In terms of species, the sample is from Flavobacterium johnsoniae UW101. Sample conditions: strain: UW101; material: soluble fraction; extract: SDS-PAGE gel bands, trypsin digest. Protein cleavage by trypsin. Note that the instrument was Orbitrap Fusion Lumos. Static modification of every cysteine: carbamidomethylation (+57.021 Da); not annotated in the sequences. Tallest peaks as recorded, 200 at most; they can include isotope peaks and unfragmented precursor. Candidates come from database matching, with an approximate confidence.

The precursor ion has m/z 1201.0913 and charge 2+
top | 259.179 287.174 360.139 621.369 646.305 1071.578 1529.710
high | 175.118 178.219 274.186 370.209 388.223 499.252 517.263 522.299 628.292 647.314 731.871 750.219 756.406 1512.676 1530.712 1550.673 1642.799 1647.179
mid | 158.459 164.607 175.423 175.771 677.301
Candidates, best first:
- [+26.0157]-FLTEELLNDNDYTSVVTFVR, probability 85%
- something unlisted, probability 15%
Bond coverage: 11 of 19
Protein: NAD(P)-binding domain-containing protein (Fjoh_3938, A5FCX2)
Species: Flavobacterium johnsoniae
Measured neutral mass: 2400.168 Da
Peak assignments: 646.305 b5, 259.179 a2, 287.174 b2, 1071.578 y9, 1529.710 y13, 621.369 y5, 360.139 internal-TEE, 522.299 y4, 1530.712 y13 M+1, 175.118 y1, 388.223 b3, 517.263 b4, 1512.676 y13-NH3, 647.314 b5 M+1, 274.186 y2, 370.209 b3-H2O, 628.292 b5-H2O, 1642.799 y14, 499.252 b4-H2O